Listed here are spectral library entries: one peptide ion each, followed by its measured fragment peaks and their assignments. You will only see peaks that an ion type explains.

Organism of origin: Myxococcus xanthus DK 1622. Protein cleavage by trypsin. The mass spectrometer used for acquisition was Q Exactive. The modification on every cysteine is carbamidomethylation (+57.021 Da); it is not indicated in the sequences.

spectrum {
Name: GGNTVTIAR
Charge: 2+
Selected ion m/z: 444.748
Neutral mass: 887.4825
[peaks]
[86.097, 100.00] imm(L/I), [460.288, 51.81] y4, [215.139, 39.77] internal TI, [87.056, 26.22] a2, [559.356, 22.28] y5, [72.082, 17.86] imm(V),
[175.119, 14.55] y1, [115.050, 13.42] b2, [660.404, 10.78] y6, [246.156, 9.24] y2, [312.128, 7.07] b4-H2O, [378.720, 6.77] y7-H2O^2,
[229.094, 6.40] b3, [173.129, 5.76] internal TV-CO, [229.130, 5.49] y2-NH3, [330.140, 5.29] b4, [321.700, 4.78] y6-H2O^2, [201.124, 4.73] internal TV,
[216.098, 4.68] internal NT, [183.113, 3.38] internal TV-H2O, [188.102, 2.90] internal NT-CO, [198.087, 2.60] internal NT-H2O, [411.199, 2.51] b5-H2O, [379.215, 2.48] y7-NH3^2,
[435.746, 2.44] parent-H2O^2, [172.072, 2.29] internal GN
}
Match confidence: very high

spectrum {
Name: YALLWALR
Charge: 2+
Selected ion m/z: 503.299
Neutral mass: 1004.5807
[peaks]
[86.097, 100.00] imm(L/I), [136.076, 71.53] imm(Y), [207.113, 54.98] a2, [235.108, 54.69] b2, [545.320, 40.70] y4, [771.486, 37.55] y6,
[658.404, 32.40] y5, [175.119, 24.77] y1, [359.240, 14.09] y3, [348.193, 14.00] b3, [842.522, 11.74] y7, [199.181, 9.50] internal LL-CO,
[159.092, 6.39] imm(W), [157.134, 6.17] internal AL-CO, [271.176, 5.60] y2-NH3, [158.093, 2.89] y1-NH3, [185.129, 2.84] internal AL, [528.292, 2.50] y4-NH3,
[258.124, 2.44] internal WA, [227.175, 2.40] internal LL, [157.109, 2.09] y1-H2O, [112.087, 2.08] imm(R-NH3), [288.204, 1.96] y2, [371.210, 1.84] internal LWA
}
Match confidence: very high

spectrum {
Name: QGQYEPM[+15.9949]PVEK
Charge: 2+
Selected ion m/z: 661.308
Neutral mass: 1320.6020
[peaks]
[297.119, 100.00] b3-NH3, [716.364, 80.63] y6, [472.277, 68.01] y4, [101.071, 42.13] a1, [186.087, 29.96] b2, [136.076, 27.35] imm(Y),
[168.077, 23.48] b2-H2O, [245.096, 21.84] internal PM[+15.9949], [314.145, 21.25] b3, [276.155, 19.65] y2, [147.113, 18.49] y1, [258.144, 17.42] y2-H2O,
[293.112, 16.97] internal YE, [1008.471, 16.26] y8, [169.061, 15.68] b2-NH3, [588.242, 14.74] b5-H2O, [296.135, 13.81] b3-H2O, [169.133, 13.47] internal PV-CO,
[944.475, 12.51] y8-CH4SO, [460.184, 12.25] b4-NH3, [845.411, 12.05] y7, [129.102, 11.44] y1-H2O, [441.217, 10.96] internal PM[+15.9949]PV, [827.393, 10.66] y7-H2O,
[326.170, 10.38] internal PVE, [832.328, 9.93] b7-H2O, [358.685, 8.29] y6^2, [130.086, 7.55] y1-NH3, [570.261, 7.14] internal PM[+15.9949]PVE, [781.409, 5.58] y7-CH4SO,
[560.259, 5.48] y9-NH3^2, [459.200, 5.33] b4-H2O, [158.093, 5.27] a2, [265.117, 4.99] internal YE-CO, [559.764, 4.83] y9-H2O^2, [102.056, 4.76] imm(E),
[197.128, 4.01] internal PV, [275.103, 3.80] internal YE-H2O, [1193.546, 3.60] y10, [619.307, 3.41] y5, [421.172, 2.19] internal QYE
}
Match confidence: very high